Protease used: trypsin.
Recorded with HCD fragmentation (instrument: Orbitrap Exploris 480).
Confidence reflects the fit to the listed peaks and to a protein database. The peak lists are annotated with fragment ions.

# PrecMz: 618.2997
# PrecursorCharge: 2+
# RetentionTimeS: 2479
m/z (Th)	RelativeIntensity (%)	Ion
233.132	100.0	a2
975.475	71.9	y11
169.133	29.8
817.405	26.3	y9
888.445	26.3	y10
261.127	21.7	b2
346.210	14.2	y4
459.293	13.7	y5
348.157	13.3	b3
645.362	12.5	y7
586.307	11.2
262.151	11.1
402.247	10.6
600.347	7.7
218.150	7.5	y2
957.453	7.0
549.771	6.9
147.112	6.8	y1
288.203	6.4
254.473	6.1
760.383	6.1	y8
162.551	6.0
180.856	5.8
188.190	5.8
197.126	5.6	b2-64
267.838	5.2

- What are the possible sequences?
  #1 M[Oxidation]ISAGDGEIGAAK: very strong

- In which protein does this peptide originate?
  Flotillin-1 (BV898_12975, A0A1W0WC05, Hypsibius exemplaris), residues 384 to 396.